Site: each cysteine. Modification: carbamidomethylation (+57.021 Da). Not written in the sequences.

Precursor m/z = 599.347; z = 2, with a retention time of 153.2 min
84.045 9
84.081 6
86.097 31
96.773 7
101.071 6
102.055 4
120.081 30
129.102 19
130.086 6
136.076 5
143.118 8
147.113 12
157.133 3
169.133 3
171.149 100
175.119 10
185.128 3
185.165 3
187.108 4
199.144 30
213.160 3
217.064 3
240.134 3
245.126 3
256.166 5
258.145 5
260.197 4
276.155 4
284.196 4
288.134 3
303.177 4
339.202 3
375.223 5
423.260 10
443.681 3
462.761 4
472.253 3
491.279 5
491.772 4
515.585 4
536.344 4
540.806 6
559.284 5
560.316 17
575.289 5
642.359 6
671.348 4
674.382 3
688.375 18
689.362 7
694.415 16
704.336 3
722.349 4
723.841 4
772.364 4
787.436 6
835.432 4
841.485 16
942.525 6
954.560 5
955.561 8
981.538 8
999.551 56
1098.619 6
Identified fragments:
147.113: y1
260.197: y2
423.260: y3
536.344: y4
694.415: y6
841.485: y7
942.525: y8
999.551: y9
1098.619: y10
199.144: b2
256.166: b3
129.102: y1-H2O
130.086: y1-NH3
462.761: y8-H2O^2+
981.538: y9-H2O
540.806: y10-H2O^2+
339.202: b4-H2O
171.149: a2
240.134: VGT-H2O internal
258.145: VGT internal
84.081: imm(K-NH3)
86.097: imm(L/I)
120.081: imm(F)
136.076: imm(Y)
Call: VVGTFGTLYIK
ID confidence: 99%
Share of listed intensity explained: 65%; Bond coverage: 9 of 10; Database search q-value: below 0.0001; Neutral mass: 1196.679 Da; Residues the ladder does not order: G6-T7

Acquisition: Conditions of this sample: organism: Synechococcus; treatment: cyanophage infection. The digestion used trypsin. Measured on Q Exactive (HCD).